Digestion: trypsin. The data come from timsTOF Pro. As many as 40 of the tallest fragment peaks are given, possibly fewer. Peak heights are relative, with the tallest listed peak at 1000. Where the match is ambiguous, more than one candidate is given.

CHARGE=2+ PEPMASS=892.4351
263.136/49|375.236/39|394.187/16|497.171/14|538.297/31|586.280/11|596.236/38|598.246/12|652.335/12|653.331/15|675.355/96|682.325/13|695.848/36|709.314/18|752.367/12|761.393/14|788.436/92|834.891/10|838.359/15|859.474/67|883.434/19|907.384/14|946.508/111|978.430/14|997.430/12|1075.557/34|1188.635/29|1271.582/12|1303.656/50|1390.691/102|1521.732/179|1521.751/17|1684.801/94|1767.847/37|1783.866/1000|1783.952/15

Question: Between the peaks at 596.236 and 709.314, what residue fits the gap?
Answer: The gap amounts to 113.078; the matching residue is leucine or isoleucine (L/I) at residue mass 113.084.

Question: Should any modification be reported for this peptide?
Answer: No, none.

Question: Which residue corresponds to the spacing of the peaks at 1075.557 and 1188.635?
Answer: With a residue mass of 113.084, leucine or isoleucine (L/I) matches the gap of 113.078.

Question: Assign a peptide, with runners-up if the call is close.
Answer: VYMSDLESALHYSLR, probability 0.99

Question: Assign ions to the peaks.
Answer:
b2: 263.136
y3: 375.236
int YMSD: 497.171
y4: 538.297
b5: 596.236
y11^2+: 652.335
y5: 675.355
y12^2+: 695.848
b6: 709.314
y13-18^2+: 752.367
y6: 788.436
b7: 838.359
y7: 859.474
prec-18^2+: 883.434
b8-18: 907.384
y8: 946.508
b9-18: 978.430
y9: 1075.557
y10: 1188.635
y11: 1303.656
y12: 1390.691
y13: 1521.732
y14: 1684.801
prec: 1783.866